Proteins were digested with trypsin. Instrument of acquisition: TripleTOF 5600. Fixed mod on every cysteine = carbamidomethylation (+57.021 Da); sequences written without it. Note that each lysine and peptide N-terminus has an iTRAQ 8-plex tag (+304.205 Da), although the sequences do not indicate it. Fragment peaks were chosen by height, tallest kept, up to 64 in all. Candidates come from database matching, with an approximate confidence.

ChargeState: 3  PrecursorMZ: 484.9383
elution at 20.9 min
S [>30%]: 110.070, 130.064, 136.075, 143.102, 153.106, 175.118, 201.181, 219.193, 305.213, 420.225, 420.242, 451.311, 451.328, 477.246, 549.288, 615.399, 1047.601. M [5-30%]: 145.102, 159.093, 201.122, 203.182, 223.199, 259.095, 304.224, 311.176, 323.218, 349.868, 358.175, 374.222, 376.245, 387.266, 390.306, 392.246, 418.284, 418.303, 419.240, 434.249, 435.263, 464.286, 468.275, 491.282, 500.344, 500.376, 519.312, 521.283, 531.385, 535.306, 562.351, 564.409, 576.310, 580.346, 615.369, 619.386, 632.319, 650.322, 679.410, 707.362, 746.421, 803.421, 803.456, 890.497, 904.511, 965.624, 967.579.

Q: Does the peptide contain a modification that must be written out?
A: No, none to report.

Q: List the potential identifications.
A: DETGMDLVIR
Estimated confidence: 98%

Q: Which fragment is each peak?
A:
b1 420.242
y1 175.118
b2 549.288
whole tag 305.213
y7 803.456
y3 387.266
b4 707.362
a2 521.283
a1 392.246
y6 746.421
b3-H2O 632.319
b3 650.322

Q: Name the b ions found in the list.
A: b1, b2, b3 and b4.

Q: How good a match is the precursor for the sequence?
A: The expected m/z is 484.9272, making the error +22.9 ppm.